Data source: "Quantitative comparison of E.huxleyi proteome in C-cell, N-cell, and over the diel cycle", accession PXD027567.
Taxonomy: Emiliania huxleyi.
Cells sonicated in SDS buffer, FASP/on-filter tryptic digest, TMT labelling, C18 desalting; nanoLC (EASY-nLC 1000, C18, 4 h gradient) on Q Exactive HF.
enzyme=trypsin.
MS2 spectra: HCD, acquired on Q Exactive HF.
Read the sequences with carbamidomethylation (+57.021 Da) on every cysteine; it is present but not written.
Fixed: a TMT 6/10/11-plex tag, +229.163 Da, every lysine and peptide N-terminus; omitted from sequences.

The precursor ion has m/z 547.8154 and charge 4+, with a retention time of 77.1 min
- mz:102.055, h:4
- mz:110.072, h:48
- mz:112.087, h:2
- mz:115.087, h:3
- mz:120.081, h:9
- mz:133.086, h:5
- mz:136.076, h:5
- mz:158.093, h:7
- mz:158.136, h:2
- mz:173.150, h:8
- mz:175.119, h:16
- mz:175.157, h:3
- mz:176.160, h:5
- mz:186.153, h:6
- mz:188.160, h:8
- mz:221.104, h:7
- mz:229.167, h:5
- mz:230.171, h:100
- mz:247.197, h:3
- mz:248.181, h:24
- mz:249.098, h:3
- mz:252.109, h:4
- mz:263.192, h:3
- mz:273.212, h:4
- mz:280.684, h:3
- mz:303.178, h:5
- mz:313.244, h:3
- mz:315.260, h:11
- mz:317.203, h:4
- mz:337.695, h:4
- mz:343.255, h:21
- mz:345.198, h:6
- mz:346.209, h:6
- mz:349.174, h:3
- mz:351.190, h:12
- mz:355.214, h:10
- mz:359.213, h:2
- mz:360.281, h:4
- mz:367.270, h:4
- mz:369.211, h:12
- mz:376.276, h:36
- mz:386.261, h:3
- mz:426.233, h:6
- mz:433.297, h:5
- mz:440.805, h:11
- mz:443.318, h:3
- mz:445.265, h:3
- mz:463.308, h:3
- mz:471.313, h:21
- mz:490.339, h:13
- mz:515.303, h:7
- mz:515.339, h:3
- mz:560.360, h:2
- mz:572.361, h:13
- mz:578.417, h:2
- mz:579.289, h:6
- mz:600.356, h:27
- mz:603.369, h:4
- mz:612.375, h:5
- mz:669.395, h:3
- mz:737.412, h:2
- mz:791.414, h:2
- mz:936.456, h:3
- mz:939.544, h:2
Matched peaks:
y1 +K 376.28
y2++ +K 367.27
y3++ +F 440.81
y4++ +V 490.34
y6++ +ED 612.38
y7++ +N 669.40
b1 +L 343.26
b2 +Q 471.31
b3 +E 600.36
b4 +H 737.41
b4++ 369.21
b5++ +N 426.23
y6-H2O++ 603.37
a1 315.26
a2 443.32
a3 572.36
int(HN) 252.11
imm(E) 102.06
imm(H) 110.07
imm(F) 120.08
intact tag 230.17
Sequence: LQEHNNEDVFKK
Probability: 99%
Modifications: only the fixed ones
Elemental formula: C89[13C]12H161N22[15N]3O28
Precursor mass error: +3.1 ppm
Matched intensity: 62%
Measured neutral mass: 2187.232 Da